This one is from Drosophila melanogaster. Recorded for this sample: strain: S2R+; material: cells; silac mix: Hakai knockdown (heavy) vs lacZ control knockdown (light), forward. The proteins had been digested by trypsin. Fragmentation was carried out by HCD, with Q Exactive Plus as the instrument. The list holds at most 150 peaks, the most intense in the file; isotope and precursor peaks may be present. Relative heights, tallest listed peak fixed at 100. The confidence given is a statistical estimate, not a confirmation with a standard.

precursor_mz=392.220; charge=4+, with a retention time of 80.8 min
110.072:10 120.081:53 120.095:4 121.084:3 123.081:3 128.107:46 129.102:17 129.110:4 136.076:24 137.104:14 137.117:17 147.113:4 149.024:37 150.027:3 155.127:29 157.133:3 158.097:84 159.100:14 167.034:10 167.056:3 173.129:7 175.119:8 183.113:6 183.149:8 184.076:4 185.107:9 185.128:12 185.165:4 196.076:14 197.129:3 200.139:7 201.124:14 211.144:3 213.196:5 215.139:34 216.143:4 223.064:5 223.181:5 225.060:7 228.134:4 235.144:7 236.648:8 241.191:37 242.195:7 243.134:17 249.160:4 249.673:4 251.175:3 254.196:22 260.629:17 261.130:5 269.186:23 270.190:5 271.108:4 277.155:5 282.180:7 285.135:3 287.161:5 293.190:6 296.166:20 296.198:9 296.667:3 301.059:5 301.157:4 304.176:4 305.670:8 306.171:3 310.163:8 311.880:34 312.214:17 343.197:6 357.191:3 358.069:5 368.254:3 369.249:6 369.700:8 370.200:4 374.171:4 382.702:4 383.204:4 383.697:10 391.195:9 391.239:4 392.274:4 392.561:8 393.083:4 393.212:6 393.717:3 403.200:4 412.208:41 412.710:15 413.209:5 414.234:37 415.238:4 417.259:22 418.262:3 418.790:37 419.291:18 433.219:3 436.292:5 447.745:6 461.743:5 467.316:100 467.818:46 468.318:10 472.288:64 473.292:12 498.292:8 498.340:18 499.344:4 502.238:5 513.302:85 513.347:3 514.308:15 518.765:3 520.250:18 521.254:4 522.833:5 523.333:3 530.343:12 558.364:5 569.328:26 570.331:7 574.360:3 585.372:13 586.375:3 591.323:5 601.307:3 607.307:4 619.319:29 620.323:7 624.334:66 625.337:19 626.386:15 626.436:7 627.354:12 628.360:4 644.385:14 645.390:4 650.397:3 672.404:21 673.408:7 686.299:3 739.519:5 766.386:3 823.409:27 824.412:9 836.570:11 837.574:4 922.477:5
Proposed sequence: R[Label:13C(6)15N(4)]HESVFGVNLYVK[Label:13C(6)15N(2)], 99%
PTMs: a heavy SILAC label on R1 and a heavy SILAC label on K13; Chemical formula: C59[13C]12H110N14[15N]6O19; Theoretical neutral mass: 1564.8481 Da; Intensity explained: 25%; Cleavages seen: 11 of 12; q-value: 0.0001; Source protein: Polyadenylate-binding protein (pAbp, P21187); Residues: 280-292; Precursor neutral mass: 1564.851 Da; Order not shown by the fragments: R1-H2
Fragment matches:
* 110.072 = H immonium
* 120.081 = F immonium
* 121.084 = F immonium M+1
* 136.076 = Y immonium
* 137.117 = y1-H2O
* 155.127 = y1
* 254.196 = y2
* 260.629 = b4++
* 261.130 = b4++ M+1
* 301.157 = b5-H2O++
* 304.176 = b2
* 310.163 = b5++
* 383.697 = b6++
* 391.195 = int(NLY)
* 403.200 = b7-H2O++
* 412.208 = b7++
* 412.710 = b7++ M+1
* 413.209 = b7++ M+2
* 417.259 = y3
* 418.262 = y3 M+1
* 433.219 = b3
* 461.743 = b8++
* 502.238 = b4-H2O
* 518.765 = b9++
* 520.250 = b4
* 521.254 = b4 M+1
* 530.343 = y4
* 591.323 = a5
* 601.307 = b5-H2O
* 619.319 = b5
* 620.323 = b5 M+1
* 627.354 = y5-NH3
* 628.360 = y5-NH3 M+1
* 644.385 = y5
* 645.390 = y5 M+1
* 766.386 = b6
* 823.409 = b7
* 824.412 = b7 M+1
* 922.477 = b8